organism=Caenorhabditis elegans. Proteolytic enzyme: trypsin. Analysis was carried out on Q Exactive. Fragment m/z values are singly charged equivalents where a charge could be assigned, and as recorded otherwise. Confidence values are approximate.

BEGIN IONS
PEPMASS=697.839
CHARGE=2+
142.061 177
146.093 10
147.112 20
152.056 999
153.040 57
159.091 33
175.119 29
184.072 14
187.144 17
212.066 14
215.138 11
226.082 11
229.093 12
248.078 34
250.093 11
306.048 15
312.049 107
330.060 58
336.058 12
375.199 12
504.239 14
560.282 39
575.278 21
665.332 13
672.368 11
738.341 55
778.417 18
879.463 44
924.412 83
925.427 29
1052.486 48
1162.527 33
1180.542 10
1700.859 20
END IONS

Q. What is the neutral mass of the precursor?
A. The expression (m/z − 1.00728) × 2 evaluates to 1393.663 Da.

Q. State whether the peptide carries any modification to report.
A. No, none.

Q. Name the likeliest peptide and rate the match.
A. {"LTQQWYAEAER": "99%"}

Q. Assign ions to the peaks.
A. y1 at 175.12, y3 at 375.20, y4 at 504.24, y5 at 575.28, y6 at 738.34, y7 at 924.41, y8 at 1052.49, y9 at 1180.54, b2 at 215.14, y9-H2O at 1162.53, a2 at 187.14, immonium W at 159.09

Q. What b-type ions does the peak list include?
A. b2.